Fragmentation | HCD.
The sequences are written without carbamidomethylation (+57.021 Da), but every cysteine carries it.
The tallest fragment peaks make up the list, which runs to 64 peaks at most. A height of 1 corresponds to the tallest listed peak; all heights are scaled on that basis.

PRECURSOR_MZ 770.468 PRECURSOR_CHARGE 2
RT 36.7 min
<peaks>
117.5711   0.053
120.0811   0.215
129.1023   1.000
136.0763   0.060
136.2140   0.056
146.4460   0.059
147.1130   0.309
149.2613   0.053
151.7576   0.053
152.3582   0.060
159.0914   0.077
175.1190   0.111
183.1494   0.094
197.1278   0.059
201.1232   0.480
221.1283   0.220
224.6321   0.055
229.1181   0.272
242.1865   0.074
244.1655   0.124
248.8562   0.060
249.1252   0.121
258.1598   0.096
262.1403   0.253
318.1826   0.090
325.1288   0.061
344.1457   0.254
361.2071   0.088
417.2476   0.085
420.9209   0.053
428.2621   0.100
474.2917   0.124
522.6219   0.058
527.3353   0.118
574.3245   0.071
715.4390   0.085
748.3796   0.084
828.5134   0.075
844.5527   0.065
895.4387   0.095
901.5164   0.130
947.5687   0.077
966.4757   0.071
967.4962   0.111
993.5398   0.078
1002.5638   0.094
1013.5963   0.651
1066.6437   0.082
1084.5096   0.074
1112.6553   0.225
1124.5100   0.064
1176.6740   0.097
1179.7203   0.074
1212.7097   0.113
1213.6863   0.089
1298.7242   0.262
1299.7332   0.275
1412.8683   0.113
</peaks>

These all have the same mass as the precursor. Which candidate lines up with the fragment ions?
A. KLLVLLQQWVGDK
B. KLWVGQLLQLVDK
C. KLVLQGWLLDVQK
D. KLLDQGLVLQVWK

B

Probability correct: 0.99
Peak annotations: 129.1023 y1-H2O; 1013.5963 y9; 147.1130 y1; 1299.7332 y11 isotope; 1298.7242 y11; 262.1403 y2; 1112.6553 y10; 474.2917 y4; 527.3353 b4; 428.2621 b3; 361.2071 y3; 715.4390 y6; 1066.6437 b9; 159.0914 Imm-W; 828.5134 y7; 242.1865 b2; 1179.7203 b10